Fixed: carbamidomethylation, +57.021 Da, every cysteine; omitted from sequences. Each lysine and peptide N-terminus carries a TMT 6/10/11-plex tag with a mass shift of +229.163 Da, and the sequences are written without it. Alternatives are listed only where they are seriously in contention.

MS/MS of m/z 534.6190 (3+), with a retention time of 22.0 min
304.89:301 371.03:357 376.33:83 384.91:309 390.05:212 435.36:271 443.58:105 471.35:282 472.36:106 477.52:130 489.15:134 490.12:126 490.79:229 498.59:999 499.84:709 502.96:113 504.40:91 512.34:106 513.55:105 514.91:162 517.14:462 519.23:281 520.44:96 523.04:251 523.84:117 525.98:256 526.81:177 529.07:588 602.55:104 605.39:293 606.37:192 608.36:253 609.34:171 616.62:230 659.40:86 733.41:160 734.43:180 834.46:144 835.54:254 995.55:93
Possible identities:
1. AGLHCTQAYPVR (very high)
Modified residues: only the fixed ones
Formula: C67[13C]4H113N20[15N]O19S
Bonds covered: 6 of 11
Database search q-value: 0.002
Organism: Homo sapiens
Assigned peaks:
304.89,b4^2+
384.91,b5^2+
435.36,b6^2+
471.35,b3
472.36,b3 isotope
525.98,b8-18^2+
605.39,y5
608.36,b4
616.62,b9^2+
733.41,y6
834.46,y7

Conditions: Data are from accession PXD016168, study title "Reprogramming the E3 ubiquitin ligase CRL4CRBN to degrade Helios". In terms of species, the sample is from Homo sapiens. Sample conditions: run type: fraction series; strain: Jurkat; material: cells; health: T-cell acute lymphoblastic leukemia cell line; time: 4 hours; tmt channels: vehicle (DMSO) x3, ALV1 1 µM, ALV2 1 µM; fraction: 9. The peptides come from proteins digested with trypsin. Fragmentation: CID; instrument: Orbitrap Fusion Lumos. Fragments were measured at unit resolution, so match them within 0.5 m/z.